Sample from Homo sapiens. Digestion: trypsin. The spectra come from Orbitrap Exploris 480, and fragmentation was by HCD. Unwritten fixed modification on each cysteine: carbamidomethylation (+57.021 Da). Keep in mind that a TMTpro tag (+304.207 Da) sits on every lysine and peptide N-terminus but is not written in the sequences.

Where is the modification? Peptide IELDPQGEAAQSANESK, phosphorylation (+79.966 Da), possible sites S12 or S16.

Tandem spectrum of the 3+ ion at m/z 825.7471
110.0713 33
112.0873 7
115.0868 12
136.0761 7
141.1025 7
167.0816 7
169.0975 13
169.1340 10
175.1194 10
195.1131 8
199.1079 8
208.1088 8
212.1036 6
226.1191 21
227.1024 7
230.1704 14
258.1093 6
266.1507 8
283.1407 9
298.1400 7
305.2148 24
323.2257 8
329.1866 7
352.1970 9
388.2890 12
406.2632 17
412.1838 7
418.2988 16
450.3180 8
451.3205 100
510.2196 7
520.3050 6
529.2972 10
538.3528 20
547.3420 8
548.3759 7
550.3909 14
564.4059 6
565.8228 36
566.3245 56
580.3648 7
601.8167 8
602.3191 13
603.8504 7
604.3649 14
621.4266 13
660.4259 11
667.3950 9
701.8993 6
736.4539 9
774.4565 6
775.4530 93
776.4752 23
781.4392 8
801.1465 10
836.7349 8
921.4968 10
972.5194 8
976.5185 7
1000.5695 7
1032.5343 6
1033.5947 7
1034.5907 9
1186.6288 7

site: S12 | peptide: IELDPQGEAAQS(ph)ANESK. Ion(s) y2 at 538.3528, y3 at 667.3950 and y4 at 781.4392: match for S12, no match for S16.

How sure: 99%
Labelled peaks: 258.1093 (internal GEA), 283.1407 (internal PQG), 305.2148 (whole tag), 412.1838 (internal PQGE), 418.2988 (b1), 451.3205 (y1), 538.3528 (y2), 547.3420 (b2), 660.4259 (b3), 667.3950 (y3), 775.4530 (b4), 781.4392 (y4), 921.4968 (y6-H3PO4), 1000.5695 (b6), 1186.6288 (b8)